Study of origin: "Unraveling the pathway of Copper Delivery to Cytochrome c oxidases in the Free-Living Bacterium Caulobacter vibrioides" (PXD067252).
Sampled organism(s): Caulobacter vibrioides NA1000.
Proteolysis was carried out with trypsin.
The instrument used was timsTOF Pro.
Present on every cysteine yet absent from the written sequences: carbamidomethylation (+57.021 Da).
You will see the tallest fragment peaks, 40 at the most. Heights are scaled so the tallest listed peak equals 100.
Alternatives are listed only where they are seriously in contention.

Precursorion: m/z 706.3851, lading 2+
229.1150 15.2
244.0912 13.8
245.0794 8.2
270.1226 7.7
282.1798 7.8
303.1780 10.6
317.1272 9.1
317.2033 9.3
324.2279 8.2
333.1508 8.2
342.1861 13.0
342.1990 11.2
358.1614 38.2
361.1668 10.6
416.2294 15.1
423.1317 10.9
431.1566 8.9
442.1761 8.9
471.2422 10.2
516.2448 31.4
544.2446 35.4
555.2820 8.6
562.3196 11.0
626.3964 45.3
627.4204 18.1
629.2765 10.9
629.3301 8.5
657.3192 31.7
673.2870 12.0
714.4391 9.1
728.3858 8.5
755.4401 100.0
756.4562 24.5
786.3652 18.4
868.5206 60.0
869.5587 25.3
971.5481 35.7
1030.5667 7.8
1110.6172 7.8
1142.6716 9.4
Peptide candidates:
1) LDEWLEPLLAGR | 99%
PTMs: none
Calculated monoisotopic mass: 1410.7507 Da
Precursor error: +3.5 ppm
Matched intensity: 55%
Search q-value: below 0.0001
Protein: ATP-dependent helicase hrpB (CCNA_01243, A0A0H3C8Z1)
Position in protein: 674-685
Observed mass: 1410.756 Da
Order taken from the database: L1-D2, P7-L9, A10-R12
Annotation: {"y3": 303.1780, "y6": 626.3964, "y7": 755.4401, "y8": 868.5206, "b2": 229.1150, "b3": 358.1614, "b4": 544.2446, "b5": 657.3192, "b6": 786.3652, "a4": 516.2448, "a5": 629.3301, "internal PLL": 324.2279, "internal DEW": 431.1566}